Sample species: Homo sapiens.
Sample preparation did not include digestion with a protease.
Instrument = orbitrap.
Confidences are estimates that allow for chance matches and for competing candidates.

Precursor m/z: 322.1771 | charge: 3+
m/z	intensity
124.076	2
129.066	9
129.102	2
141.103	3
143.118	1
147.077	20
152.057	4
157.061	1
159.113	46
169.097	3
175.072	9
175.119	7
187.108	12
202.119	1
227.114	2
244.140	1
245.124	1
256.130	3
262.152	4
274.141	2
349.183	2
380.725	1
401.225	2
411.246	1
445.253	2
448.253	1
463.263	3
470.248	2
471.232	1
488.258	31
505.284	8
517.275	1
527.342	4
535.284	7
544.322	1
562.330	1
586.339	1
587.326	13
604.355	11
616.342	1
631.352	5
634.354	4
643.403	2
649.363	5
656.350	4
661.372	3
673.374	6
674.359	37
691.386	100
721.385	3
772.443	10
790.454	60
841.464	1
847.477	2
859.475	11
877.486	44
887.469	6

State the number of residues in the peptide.
Number of residues: 9.

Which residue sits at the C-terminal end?
Arginine, symbol R.

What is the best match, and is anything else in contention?
1. SSVSVSRSR - 0.99

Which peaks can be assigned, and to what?
175.119 y1; 262.152 y2; 505.284 y4; 604.355 y5; 691.386 y6; 790.454 y7; 877.486 y8; 175.072 b2; 274.141 b3; 244.140 y2-H2O; 245.124 y2-NH3; 401.225 y3-NH3; 488.258 y4-NH3; 586.339 y5-H2O; 587.326 y5-NH3; 673.374 y6-H2O; 674.359 y6-NH3; 772.443 y7-H2O; 859.475 y8-H2O; 157.061 b2-H2O; 256.130 b3-H2O; 147.077 a2; 159.113 int(SV-CO); 169.097 int(SV-H2O); 187.108 int(SV)

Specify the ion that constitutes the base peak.
The peak at m/z 691.386 belongs to y6, i.e. the last 6 residues (SVSRSR), charge 1+.